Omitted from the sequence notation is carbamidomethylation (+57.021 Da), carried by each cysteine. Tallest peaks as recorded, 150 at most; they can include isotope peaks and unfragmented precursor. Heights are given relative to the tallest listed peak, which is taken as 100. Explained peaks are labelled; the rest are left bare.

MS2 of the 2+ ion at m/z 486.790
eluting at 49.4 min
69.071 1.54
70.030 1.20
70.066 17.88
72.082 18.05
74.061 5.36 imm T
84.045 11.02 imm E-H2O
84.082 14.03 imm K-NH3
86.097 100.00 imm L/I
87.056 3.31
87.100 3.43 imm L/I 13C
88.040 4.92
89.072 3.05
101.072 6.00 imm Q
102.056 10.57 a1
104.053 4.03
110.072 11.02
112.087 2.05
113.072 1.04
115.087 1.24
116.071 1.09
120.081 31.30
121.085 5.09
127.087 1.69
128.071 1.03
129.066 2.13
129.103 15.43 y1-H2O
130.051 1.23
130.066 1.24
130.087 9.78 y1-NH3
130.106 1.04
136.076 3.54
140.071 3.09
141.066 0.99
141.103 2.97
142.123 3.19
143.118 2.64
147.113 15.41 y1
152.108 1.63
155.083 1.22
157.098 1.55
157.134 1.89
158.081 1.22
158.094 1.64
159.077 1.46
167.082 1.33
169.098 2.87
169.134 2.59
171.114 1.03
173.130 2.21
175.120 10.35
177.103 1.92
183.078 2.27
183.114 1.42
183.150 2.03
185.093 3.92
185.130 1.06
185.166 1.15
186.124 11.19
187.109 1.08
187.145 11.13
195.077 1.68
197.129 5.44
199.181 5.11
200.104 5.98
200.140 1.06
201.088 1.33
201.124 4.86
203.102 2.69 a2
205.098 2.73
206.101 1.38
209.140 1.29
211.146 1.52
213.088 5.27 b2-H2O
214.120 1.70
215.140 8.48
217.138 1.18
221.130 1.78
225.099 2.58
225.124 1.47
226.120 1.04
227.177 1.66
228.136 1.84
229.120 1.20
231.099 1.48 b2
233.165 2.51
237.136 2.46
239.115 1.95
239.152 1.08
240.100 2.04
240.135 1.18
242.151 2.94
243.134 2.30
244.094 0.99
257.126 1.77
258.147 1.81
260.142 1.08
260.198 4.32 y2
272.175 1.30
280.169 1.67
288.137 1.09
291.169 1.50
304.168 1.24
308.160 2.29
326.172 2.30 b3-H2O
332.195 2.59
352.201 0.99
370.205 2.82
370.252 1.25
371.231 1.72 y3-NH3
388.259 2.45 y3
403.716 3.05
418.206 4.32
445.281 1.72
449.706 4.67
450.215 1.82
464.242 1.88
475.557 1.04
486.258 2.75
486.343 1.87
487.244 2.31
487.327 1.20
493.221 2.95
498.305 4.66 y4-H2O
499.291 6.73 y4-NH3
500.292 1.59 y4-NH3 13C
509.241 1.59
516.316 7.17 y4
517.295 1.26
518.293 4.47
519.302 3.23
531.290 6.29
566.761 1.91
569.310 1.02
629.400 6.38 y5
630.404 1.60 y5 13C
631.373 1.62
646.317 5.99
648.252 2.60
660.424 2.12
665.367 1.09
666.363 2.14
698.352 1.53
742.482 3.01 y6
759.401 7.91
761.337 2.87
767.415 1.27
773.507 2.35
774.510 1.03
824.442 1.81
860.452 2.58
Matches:
1. ETLIQQIK (prob. 0.90)
2. ETLIQQLK (prob. 0.10)
Leucine and isoleucine cannot be told apart here.
PTMs: none | Molecular formula: C43H77N11O14 | Calculated mass: 971.5651 Da | Residues whose order the peaks leave open: E1-T2

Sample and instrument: Source species: Homo sapiens. Sample conditions: time: 1 h; method: label-free. Proteolytic enzyme: trypsin. The data were collected using HCD fragmentation.